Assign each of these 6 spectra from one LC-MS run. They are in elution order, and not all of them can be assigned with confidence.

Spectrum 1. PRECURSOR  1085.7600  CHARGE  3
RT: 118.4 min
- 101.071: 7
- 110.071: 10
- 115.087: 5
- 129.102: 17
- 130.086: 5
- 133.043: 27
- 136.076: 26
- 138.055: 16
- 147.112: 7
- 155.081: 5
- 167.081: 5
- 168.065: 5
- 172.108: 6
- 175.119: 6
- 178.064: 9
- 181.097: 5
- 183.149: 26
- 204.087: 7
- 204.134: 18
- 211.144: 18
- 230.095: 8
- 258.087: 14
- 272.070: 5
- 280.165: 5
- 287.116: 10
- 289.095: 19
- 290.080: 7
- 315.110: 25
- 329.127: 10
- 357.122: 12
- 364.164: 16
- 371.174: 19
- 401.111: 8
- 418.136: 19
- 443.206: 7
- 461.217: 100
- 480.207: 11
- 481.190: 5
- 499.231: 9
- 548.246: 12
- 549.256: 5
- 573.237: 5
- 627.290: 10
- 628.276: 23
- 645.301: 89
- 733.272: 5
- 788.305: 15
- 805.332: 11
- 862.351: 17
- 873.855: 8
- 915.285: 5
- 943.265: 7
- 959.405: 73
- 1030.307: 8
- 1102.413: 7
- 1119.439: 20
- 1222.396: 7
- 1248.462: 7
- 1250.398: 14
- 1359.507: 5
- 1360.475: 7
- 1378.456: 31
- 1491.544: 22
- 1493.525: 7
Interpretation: C[+57.0215]NVC[+57.0215]EC[+57.0215]HSGYQLPLC[+57.0215]QEC[+57.0215]PGC[+57.0215]PSPC[+57.0215]GK via the M+1 peak
Confidence: 55%
Runners-up: C[+57.0215]N[+0.9840]VC[+57.0215]EC[+57.0215]HSGYQLPLC[+57.0215]QEC[+57.0215]PGC[+57.0215]PSPC[+57.0215]GK, 15%; C[+57.0215]NVC[+57.0215]EC[+57.0215]HSGYQ[+0.9840]LPLC[+57.0215]QEC[+57.0215]PGC[+57.0215]PSPC[+57.0215]GK, 15%
Marked peaks (best match):
- 101.071: 7 [Q immonium]
- 110.071: 10 [H immonium]
- 115.087: 5 [unknown]
- 129.102: 17 [y1-H2O]
- 130.086: 5 [y1-NH3]
- 133.043: 27 [a1]
- 136.076: 26 [Y immonium]
- 138.055: 16 [unknown]
- 147.112: 7 [y1]
- 155.081: 5 [internal PG]
- 167.081: 5 [unknown]
- 168.065: 5 [unknown]
- 172.108: 6 [unknown]
- 175.119: 6 [unknown]
- 178.064: 9 [unknown]
- 181.097: 5 [unknown]
- 183.149: 26 [internal LP-CO]
- 204.087: 7 [unknown]
- 204.134: 18 [y2]
- 211.144: 18 [internal LP]
- 230.095: 8 [unknown]
- 258.087: 14 [unknown]
- 272.070: 5 [internal C[+57.0215]E-H2O]
- 280.165: 5 [unknown]
- 287.116: 10 [unknown]
- 289.095: 19 [internal C[+57.0215]Q]
- 290.080: 7 [internal C[+57.0215]E]
- 315.110: 25 [internal C[+57.0215]PG]
- 329.127: 10 [unknown]
- 357.122: 12 [b3-NH3]
- 364.164: 16 [y3]
- 371.174: 19 [internal PLC[+57.0215]]
- 401.111: 8 [unknown]
- 418.136: 19 [internal C[+57.0215]QE]
- 443.206: 7 [y4-H2O]
- 461.217: 100 [y4]
- 480.207: 11 [y9(2+)]
- 481.190: 5 [unknown]
- 499.231: 9 [internal PLC[+57.0215]Q]
- 548.246: 12 [y5]
- 549.256: 5 [unknown]
- 573.237: 5 [unknown]
- 627.290: 10 [y6-H2O]
- 628.276: 23 [y6-NH3]
- 645.301: 89 [y6]
- 733.272: 5 [unknown]
- 788.305: 15 [y7-NH3]
- 805.332: 11 [y7]
- 862.351: 17 [y8]
- 873.855: 8 [y15(2+)]
- 915.285: 5 [unknown]
- 943.265: 7 [unknown]
- 959.405: 73 [y9]
- 1030.307: 8 [b8-NH3]
- 1102.413: 7 [y10-NH3]
- 1119.439: 20 [y10]
- 1222.396: 7 [unknown]
- 1248.462: 7 [unknown]
- 1250.398: 14 [b10-NH3]
- 1359.507: 5 [y12-NH3]
- 1360.475: 7 [unknown]
- 1378.456: 31 [b11-NH3]
- 1491.544: 22 [b12-NH3]
- 1493.525: 7 [unknown]

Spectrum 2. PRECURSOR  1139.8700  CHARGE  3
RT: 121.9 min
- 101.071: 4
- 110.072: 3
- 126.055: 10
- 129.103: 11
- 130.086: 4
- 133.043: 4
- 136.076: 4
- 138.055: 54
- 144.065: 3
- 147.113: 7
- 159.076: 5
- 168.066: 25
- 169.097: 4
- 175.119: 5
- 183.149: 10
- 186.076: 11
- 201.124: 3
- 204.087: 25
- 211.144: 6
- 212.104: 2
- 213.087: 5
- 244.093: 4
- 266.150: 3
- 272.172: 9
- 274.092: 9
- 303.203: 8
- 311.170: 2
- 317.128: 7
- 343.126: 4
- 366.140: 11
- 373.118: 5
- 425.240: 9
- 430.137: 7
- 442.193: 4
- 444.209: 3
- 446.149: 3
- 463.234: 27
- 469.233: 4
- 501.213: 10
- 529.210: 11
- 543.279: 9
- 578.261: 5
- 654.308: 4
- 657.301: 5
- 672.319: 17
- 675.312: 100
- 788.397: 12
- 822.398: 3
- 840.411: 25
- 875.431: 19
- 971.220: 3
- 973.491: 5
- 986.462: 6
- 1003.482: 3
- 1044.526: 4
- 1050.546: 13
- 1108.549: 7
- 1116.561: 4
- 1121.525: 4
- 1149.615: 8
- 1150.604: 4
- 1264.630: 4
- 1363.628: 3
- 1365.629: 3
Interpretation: KGEEVEPAPIVDSGTVSDQDSC[+57.0215]LQSLPDC[+57.0215]GVK via the M+1 peak
Confidence: 90%
Marked peaks:
- 101.071: 4 [Q immonium]
- 110.072: 3 [unknown]
- 126.055: 10 [unknown]
- 129.103: 11 [y1-H2O]
- 130.086: 4 [y1-NH3]
- 133.043: 4 [C(cam) immonium]
- 136.076: 4 [unknown]
- 138.055: 54 [unknown]
- 144.065: 3 [unknown]
- 147.113: 7 [y1]
- 159.076: 5 [internal GT]
- 168.066: 25 [unknown]
- 169.097: 4 [b2-NH3]
- 175.119: 5 [unknown]
- 183.149: 10 [internal PI-CO]
- 186.076: 11 [unknown]
- 201.124: 3 [internal TV]
- 204.087: 25 [unknown]
- 211.144: 6 [internal PI]
- 212.104: 2 [unknown]
- 213.087: 5 [internal PD]
- 244.093: 4 [internal DQ]
- 266.150: 3 [internal PAP]
- 272.172: 9 [unknown]
- 274.092: 9 [unknown]
- 303.203: 8 [y3]
- 311.170: 2 [unknown]
- 317.128: 7 [internal C[+57.0215]GV]
- 343.126: 4 [unknown]
- 366.140: 11 [unknown]
- 373.118: 5 [internal PDC[+57.0215]]
- 425.240: 9 [internal PIVD]
- 430.137: 7 [internal PDC[+57.0215]G]
- 442.193: 4 [unknown]
- 444.209: 3 [b4]
- 446.149: 3 [internal SDQD]
- 463.234: 27 [y4]
- 469.233: 4 [b9(2+)]
- 501.213: 10 [unknown]
- 529.210: 11 [internal PDC[+57.0215]GV]
- 543.279: 9 [b5]
- 578.261: 5 [y5]
- 654.308: 4 [b6-H2O]
- 657.301: 5 [y6-H2O]
- 672.319: 17 [b6]
- 675.312: 100 [y6]
- 788.397: 12 [y7]
- 822.398: 3 [b8-H2O]
- 840.411: 25 [b8]
- 875.431: 19 [y8]
- 971.220: 3 [unknown]
- 973.491: 5 [unknown]
- 986.462: 6 [y9-NH3]
- 1003.482: 3 [y9]
- 1044.526: 4 [unknown]
- 1050.546: 13 [b10]
- 1108.549: 7 [unknown]
- 1116.561: 4 [y10]
- 1121.525: 4 [unknown]
- 1149.615: 8 [b11]
- 1150.604: 4 [unknown]
- 1264.630: 4 [b12]
- 1363.628: 3 [y12]
- 1365.629: 3 [unknown]

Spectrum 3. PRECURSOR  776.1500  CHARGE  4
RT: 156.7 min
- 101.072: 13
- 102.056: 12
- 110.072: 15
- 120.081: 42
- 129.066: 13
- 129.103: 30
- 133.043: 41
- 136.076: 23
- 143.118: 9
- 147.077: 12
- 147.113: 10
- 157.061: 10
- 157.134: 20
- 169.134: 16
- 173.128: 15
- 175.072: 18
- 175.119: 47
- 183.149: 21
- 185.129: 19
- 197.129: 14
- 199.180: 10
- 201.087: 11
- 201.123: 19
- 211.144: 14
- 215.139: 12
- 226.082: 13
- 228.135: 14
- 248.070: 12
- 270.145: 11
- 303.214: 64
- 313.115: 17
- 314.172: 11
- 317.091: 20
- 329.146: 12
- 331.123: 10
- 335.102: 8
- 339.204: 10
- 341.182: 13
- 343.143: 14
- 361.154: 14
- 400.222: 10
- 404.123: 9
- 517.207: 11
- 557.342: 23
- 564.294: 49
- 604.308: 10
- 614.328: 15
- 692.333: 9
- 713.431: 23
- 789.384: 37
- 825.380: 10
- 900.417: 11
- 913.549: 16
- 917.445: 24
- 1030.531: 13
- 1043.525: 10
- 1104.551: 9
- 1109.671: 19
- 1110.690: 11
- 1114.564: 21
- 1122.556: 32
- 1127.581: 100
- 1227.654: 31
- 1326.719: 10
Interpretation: SSC[+57.0215]SLIAFN[+0.9840]SDRPGVLGIVPLQGQGEDKR
Confidence: 65%
Runners-up: SSC[+57.0215]SLIAFNSDRPGVLGIVPLQGQGEDKR via the M+1 peak, 20%
Either deamidation, or the instrument picked a heavier isotope.
Marked peaks (best match):
- 101.072: 13 [Q immonium]
- 102.056: 12 [E immonium]
- 110.072: 15 [unknown]
- 120.081: 42 [F immonium]
- 129.066: 13 [unknown]
- 129.103: 30 [unknown]
- 133.043: 41 [C(cam) immonium]
- 136.076: 23 [unknown]
- 143.118: 9 [unknown]
- 147.077: 12 [a2]
- 147.113: 10 [unknown]
- 157.061: 10 [b2-H2O]
- 157.134: 20 [internal IA-CO]
- 169.134: 16 [internal VP-CO]
- 173.128: 15 [internal SL-CO]
- 175.072: 18 [b2]
- 175.119: 47 [y1]
- 183.149: 21 [internal PL-CO]
- 185.129: 19 [internal IA]
- 197.129: 14 [internal VP]
- 199.180: 10 [unknown]
- 201.087: 11 [unknown]
- 201.123: 19 [internal SL]
- 211.144: 14 [internal PL]
- 215.139: 12 [unknown]
- 226.082: 13 [unknown]
- 228.135: 14 [unknown]
- 248.070: 12 [internal SC[+57.0215]]
- 270.145: 11 [unknown]
- 303.214: 64 [y2]
- 313.115: 17 [unknown]
- 314.172: 11 [unknown]
- 317.091: 20 [b3-H2O]
- 329.146: 12 [unknown]
- 331.123: 10 [unknown]
- 335.102: 8 [b3]
- 339.204: 10 [internal PLQ]
- 341.182: 13 [unknown]
- 343.143: 14 [internal C[+57.0215]SL-H2O]
- 361.154: 14 [internal C[+57.0215]SL]
- 400.222: 10 [unknown]
- 404.123: 9 [b4-H2O]
- 517.207: 11 [b5-H2O]
- 557.342: 23 [unknown]
- 564.294: 49 [y10(2+)]
- 604.308: 10 [y5]
- 614.328: 15 [unknown]
- 692.333: 9 [unknown]
- 713.431: 23 [unknown]
- 789.384: 37 [y7]
- 825.380: 10 [unknown]
- 900.417: 11 [y8-NH3]
- 913.549: 16 [unknown]
- 917.445: 24 [y8]
- 1030.531: 13 [y9]
- 1043.525: 10 [unknown]
- 1104.551: 9 [unknown]
- 1109.671: 19 [unknown]
- 1110.690: 11 [unknown]
- 1114.564: 21 [unknown]
- 1122.556: 32 [unknown]
- 1127.581: 100 [y10]
- 1227.654: 31 [y23(2+)]
- 1326.719: 10 [unknown]

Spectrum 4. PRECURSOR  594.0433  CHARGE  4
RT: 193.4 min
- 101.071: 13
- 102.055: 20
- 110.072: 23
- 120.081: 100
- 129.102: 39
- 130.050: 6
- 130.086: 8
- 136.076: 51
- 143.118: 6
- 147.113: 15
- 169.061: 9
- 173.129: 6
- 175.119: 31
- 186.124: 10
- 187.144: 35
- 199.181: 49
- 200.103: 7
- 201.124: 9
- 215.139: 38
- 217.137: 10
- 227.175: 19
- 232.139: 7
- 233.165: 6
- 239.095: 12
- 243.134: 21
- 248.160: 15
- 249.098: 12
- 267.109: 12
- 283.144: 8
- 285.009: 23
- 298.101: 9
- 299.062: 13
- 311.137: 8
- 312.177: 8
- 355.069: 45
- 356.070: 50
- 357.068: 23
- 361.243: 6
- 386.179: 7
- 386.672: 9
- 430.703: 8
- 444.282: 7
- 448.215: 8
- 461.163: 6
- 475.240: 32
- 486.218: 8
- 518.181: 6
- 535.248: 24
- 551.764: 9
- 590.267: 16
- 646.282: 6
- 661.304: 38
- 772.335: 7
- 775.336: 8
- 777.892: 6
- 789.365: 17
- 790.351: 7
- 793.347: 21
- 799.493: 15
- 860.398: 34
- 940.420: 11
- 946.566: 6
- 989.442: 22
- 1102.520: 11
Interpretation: EGEYGKFFVTLLEAQADYHR
Confidence: 90%
Marked peaks:
- 101.071: 13 [Q immonium]
- 102.055: 20 [a1]
- 110.072: 23 [H immonium]
- 120.081: 100 [F immonium]
- 129.102: 39 [unknown]
- 130.050: 6 [unknown]
- 130.086: 8 [unknown]
- 136.076: 51 [Y immonium]
- 143.118: 6 [unknown]
- 147.113: 15 [unknown]
- 169.061: 9 [b2-H2O]
- 173.129: 6 [internal VT-CO]
- 175.119: 31 [y1]
- 186.124: 10 [internal GK]
- 187.144: 35 [internal TL-CO]
- 199.181: 49 [internal LL-CO]
- 200.103: 7 [internal AQ]
- 201.124: 9 [internal VT]
- 215.139: 38 [internal TL]
- 217.137: 10 [unknown]
- 227.175: 19 [internal LL]
- 232.139: 7 [unknown]
- 233.165: 6 [unknown]
- 239.095: 12 [unknown]
- 243.134: 21 [internal LE]
- 248.160: 15 [unknown]
- 249.098: 12 [unknown]
- 267.109: 12 [unknown]
- 283.144: 8 [unknown]
- 285.009: 23 [unknown]
- 298.101: 9 [b3-H2O]
- 299.062: 13 [unknown]
- 311.137: 8 [unknown]
- 312.177: 8 [y2]
- 355.069: 45 [unknown]
- 356.070: 50 [unknown]
- 357.068: 23 [unknown]
- 361.243: 6 [unknown]
- 386.179: 7 [y6-H2O(2+)]
- 386.672: 9 [y6-NH3(2+)]
- 430.703: 8 [y7(2+)]
- 444.282: 7 [unknown]
- 448.215: 8 [unknown]
- 461.163: 6 [b4-H2O]
- 475.240: 32 [y3]
- 486.218: 8 [y8-H2O(2+)]
- 518.181: 6 [unknown]
- 535.248: 24 [unknown]
- 551.764: 9 [y9(2+)]
- 590.267: 16 [y4]
- 646.282: 6 [b6-H2O]
- 661.304: 38 [y5]
- 772.335: 7 [y6-NH3]
- 775.336: 8 [unknown]
- 777.892: 6 [unknown]
- 789.365: 17 [y6]
- 790.351: 7 [unknown]
- 793.347: 21 [b7-H2O]
- 799.493: 15 [unknown]
- 860.398: 34 [y7]
- 940.420: 11 [b8-H2O]
- 946.566: 6 [unknown]
- 989.442: 22 [y8]
- 1102.520: 11 [y9]

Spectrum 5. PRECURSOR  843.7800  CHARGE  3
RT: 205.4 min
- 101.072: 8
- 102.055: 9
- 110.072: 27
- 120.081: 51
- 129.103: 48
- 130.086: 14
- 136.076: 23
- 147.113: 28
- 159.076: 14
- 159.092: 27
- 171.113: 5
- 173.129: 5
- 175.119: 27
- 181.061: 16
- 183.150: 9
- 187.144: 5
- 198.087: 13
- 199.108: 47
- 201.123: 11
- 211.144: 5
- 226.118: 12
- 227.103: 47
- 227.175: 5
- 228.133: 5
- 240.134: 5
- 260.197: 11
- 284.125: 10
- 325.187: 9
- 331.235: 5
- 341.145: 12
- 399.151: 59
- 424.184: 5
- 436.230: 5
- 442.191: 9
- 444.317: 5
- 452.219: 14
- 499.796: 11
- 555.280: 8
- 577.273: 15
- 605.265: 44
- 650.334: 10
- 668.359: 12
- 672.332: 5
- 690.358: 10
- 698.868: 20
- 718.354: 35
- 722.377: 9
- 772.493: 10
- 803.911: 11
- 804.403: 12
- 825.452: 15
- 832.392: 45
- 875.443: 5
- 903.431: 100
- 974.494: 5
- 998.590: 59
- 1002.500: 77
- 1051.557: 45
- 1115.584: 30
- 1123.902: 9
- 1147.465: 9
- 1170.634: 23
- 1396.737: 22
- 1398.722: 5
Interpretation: Q[+0.9840]AAVDHINAVIPEGDPENTLLALK
Confidence: 65%
Runners-up: QAAVDHIN[+0.9840]AVIPEGDPENTLLALK, 20%
Localization is not certain.
Marked peaks (best match):
- 101.072: 8 [unknown]
- 102.055: 9 [a1]
- 110.072: 27 [H immonium]
- 120.081: 51 [unknown]
- 129.103: 48 [y1-H2O]
- 130.086: 14 [y1-NH3]
- 136.076: 23 [unknown]
- 147.113: 28 [y1]
- 159.076: 14 [unknown]
- 159.092: 27 [unknown]
- 171.113: 5 [internal AV]
- 173.129: 5 [unknown]
- 175.119: 27 [unknown]
- 181.061: 16 [unknown]
- 183.150: 9 [internal IP-CO]
- 187.144: 5 [unknown]
- 198.087: 13 [unknown]
- 199.108: 47 [internal PE-CO]
- 201.123: 11 [unknown]
- 211.144: 5 [internal IP]
- 226.118: 12 [unknown]
- 227.103: 47 [internal PE]
- 227.175: 5 [internal LL]
- 228.133: 5 [internal IN]
- 240.134: 5 [unknown]
- 260.197: 11 [y2]
- 284.125: 10 [internal PEG]
- 325.187: 9 [unknown]
- 331.235: 5 [y3]
- 341.145: 12 [internal PEN]
- 399.151: 59 [internal PEGD]
- 424.184: 5 [unknown]
- 436.230: 5 [internal HINA]
- 442.191: 9 [internal PENT]
- 444.317: 5 [y4]
- 452.219: 14 [b9-H2O(2+)]
- 499.796: 11 [y9(2+)]
- 555.280: 8 [internal PENTL]
- 577.273: 15 [unknown]
- 605.265: 44 [b6-H2O]
- 650.334: 10 [unknown]
- 668.359: 12 [internal PENTLL]
- 672.332: 5 [unknown]
- 690.358: 10 [y13-NH3(2+)]
- 698.868: 20 [y13(2+)]
- 718.354: 35 [b7-H2O]
- 722.377: 9 [unknown]
- 772.493: 10 [y7]
- 803.911: 11 [unknown]
- 804.403: 12 [unknown]
- 825.452: 15 [unknown]
- 832.392: 45 [b8-H2O]
- 875.443: 5 [unknown]
- 903.431: 100 [b9-H2O]
- 974.494: 5 [unknown]
- 998.590: 59 [y9]
- 1002.500: 77 [b10-H2O]
- 1051.557: 45 [unknown]
- 1115.584: 30 [b11-H2O]
- 1123.902: 9 [unknown]
- 1147.465: 9 [unknown]
- 1170.634: 23 [y11]
- 1396.737: 22 [y13]
- 1398.722: 5 [unknown]

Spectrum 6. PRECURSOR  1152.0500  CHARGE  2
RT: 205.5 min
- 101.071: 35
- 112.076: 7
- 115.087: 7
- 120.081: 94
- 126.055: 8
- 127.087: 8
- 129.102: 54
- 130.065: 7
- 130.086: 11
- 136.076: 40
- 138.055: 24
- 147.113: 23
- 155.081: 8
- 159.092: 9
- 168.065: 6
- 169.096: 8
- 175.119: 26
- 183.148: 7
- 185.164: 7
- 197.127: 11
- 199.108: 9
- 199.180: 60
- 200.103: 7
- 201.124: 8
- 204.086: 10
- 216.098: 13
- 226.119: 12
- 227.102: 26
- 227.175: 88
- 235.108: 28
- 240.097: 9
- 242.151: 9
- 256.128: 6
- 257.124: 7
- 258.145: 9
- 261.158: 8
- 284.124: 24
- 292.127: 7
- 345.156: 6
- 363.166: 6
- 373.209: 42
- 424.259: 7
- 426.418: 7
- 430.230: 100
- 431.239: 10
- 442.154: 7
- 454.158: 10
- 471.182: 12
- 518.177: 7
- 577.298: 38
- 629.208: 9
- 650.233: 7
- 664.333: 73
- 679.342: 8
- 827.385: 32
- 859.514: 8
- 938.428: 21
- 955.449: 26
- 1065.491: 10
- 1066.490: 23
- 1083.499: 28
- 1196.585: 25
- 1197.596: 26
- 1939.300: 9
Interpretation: LLFSQGC[+57.0215]NWIQQYSFGPEK via the M+1 peak
Confidence: 75%
Runners-up: LLFSQGC[+57.0215]N[+0.9840]WIQQYSFGPEK, 10%; LLFSQ[+0.9840]GC[+57.0215]NWIQQYSFGPEK, 10%
Marked peaks (best match):
- 101.071: 35 [Q immonium]
- 112.076: 7 [unknown]
- 115.087: 7 [unknown]
- 120.081: 94 [F immonium]
- 126.055: 8 [unknown]
- 127.087: 8 [internal GP-CO]
- 129.102: 54 [y1-H2O]
- 130.065: 7 [unknown]
- 130.086: 11 [y1-NH3]
- 136.076: 40 [Y immonium]
- 138.055: 24 [unknown]
- 147.113: 23 [y1]
- 155.081: 8 [internal GP]
- 159.092: 9 [W immonium]
- 168.065: 6 [unknown]
- 169.096: 8 [unknown]
- 175.119: 26 [unknown]
- 183.148: 7 [unknown]
- 185.164: 7 [unknown]
- 197.127: 11 [unknown]
- 199.108: 9 [internal PE-CO]
- 199.180: 60 [a2]
- 200.103: 7 [unknown]
- 201.124: 8 [unknown]
- 204.086: 10 [unknown]
- 216.098: 13 [internal SQ]
- 226.119: 12 [unknown]
- 227.102: 26 [internal PE]
- 227.175: 88 [b2]
- 235.108: 28 [internal FS]
- 240.097: 9 [unknown]
- 242.151: 9 [internal IQ]
- 256.128: 6 [unknown]
- 257.124: 7 [internal QQ]
- 258.145: 9 [y2-H2O]
- 261.158: 8 [internal LF]
- 284.124: 24 [internal GPE]
- 292.127: 7 [internal QY]
- 345.156: 6 [internal FSQ-H2O]
- 363.166: 6 [internal FSQ]
- 373.209: 42 [y3]
- 424.259: 7 [unknown]
- 426.418: 7 [unknown]
- 430.230: 100 [y4]
- 431.239: 10 [unknown]
- 442.154: 7 [unknown]
- 454.158: 10 [unknown]
- 471.182: 12 [unknown]
- 518.177: 7 [unknown]
- 577.298: 38 [y5]
- 629.208: 9 [unknown]
- 650.233: 7 [unknown]
- 664.333: 73 [y6]
- 679.342: 8 [unknown]
- 827.385: 32 [y7]
- 859.514: 8 [unknown]
- 938.428: 21 [y8-NH3]
- 955.449: 26 [y8]
- 1065.491: 10 [y9-H2O]
- 1066.490: 23 [y9-NH3]
- 1083.499: 28 [y9]
- 1196.585: 25 [y10]
- 1197.596: 26 [y10 isotope]
- 1939.300: 9 [unknown]

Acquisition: The sample comes from Homo sapiens. Recorded for this sample: material: peripheral blood mononuclear cells; treatment: inflammatory stimulation; extract: cytoplasmic protein fraction; method: Q Exactive, shotgun LC-MS/MS. Peptides were produced with trypsin as the protease. Spectra were acquired by HCD fragmentation.